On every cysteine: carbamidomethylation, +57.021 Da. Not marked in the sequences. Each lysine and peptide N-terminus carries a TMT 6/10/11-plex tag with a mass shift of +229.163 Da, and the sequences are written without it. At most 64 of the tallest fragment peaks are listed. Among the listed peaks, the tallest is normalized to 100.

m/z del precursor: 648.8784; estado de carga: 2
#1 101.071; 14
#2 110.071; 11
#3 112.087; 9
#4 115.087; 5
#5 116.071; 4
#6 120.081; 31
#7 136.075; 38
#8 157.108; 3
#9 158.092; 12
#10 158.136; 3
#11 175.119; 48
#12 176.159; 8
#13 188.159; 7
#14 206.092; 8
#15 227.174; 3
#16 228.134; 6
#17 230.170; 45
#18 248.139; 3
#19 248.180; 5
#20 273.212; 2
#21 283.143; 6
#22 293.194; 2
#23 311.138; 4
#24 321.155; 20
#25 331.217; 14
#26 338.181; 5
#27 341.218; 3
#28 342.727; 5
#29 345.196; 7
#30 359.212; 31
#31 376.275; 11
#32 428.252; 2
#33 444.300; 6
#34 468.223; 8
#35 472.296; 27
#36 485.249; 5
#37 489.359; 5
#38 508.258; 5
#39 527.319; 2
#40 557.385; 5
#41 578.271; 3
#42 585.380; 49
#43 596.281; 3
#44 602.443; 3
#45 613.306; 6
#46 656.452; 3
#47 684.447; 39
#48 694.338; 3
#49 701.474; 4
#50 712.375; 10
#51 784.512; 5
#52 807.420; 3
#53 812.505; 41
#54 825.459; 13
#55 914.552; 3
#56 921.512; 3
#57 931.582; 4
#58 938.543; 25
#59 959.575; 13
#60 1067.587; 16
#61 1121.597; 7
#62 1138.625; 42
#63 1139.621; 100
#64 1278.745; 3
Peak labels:
175.119  y1
338.181  y2
485.249  y3
613.306  y4
712.375  y5
825.459  y6
938.543  y7
359.212  b1
472.296  b2
585.380  b3
684.447  b4
812.505  b5
959.575  b6
157.108  y1-H2O
158.092  y1-NH3
321.155  y2-NH3
468.223  y3-NH3
596.281  y4-NH3
921.512  y7-NH3
331.217  a1
444.300  a2
557.385  a3
656.452  a4
784.512  a5
931.582  a6
227.174  internal LL
228.134  internal VQ
283.143  internal FY-CO
311.138  internal FY
341.218  internal LVQ
101.071  immonium Q
112.087  immonium R-NH3
120.081  immonium F
136.075  immonium Y
230.170  intact tag
First choice: ELLVQFYR (99%)
Calculated mass: 1295.7441 Da | Bond coverage: 7 of 7 | Precursor neutral mass: 1295.742 Da | Order not shown by the fragments: none

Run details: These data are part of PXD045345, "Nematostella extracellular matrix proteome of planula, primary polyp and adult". The sample was sourced from Nematostella vectensis. The study defines the extracellular matrix proteome (matrisome) of the sea anemone Nematostella vectensis and how it changes across life stages. Decellularized mesoglea from planula larvae (3 dpf), primary polyps (10 dpf) and adults was analysed in biological triplicates by TMT9plex quantitative proteomics with high pH fractionation. Sample conditions: material: decellularized mesoglea (extracellular matrix). The proteins were cleaved with trypsin. Spectra from Q Exactive.